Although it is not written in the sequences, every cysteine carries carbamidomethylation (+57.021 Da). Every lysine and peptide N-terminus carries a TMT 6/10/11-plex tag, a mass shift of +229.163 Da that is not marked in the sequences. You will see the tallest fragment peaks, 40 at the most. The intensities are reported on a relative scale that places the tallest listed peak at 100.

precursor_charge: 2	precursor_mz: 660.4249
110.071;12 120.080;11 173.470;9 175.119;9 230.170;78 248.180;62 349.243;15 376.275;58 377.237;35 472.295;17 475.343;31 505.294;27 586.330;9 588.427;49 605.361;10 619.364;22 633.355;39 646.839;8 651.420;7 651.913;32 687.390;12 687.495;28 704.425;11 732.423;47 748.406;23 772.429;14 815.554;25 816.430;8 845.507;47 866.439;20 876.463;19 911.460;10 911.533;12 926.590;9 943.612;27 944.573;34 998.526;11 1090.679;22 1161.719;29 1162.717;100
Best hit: FQQVLVK, 0.99
Mods: only the fixed ones | Calculated mass: 1318.8379 Da | Share of listed intensity explained: 59% | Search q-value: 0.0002 | Precursor neutral mass: 1318.835 Da | Order taken from the database: none
Labelled peaks:
120.08 → imm(F)
230.17 → cleaved tag
349.24 → a1
376.28 → y1
377.24 → b1
475.34 → y2
505.29 → b2
588.43 → y3
605.36 → a3
633.36 → b3
651.42 → prec-H2O++
651.91 → prec-NH3++
687.50 → y4
704.43 → a4
732.42 → b4
815.55 → y5
845.51 → b5
926.59 → y6-NH3
943.61 → y6
944.57 → b6

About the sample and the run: Sample origin: Thermochaetoides thermophila. Experimental condition: strain: CGMCC 3.17990; material: mycelium; medium: CCM medium; time: 3 days growth; temperature: 30, 50 and 55 °C mixed in one TMT set; fraction: 10. Digestion enzyme: trypsin. The spectra come from Q Exactive Plus, and fragmentation was by HCD.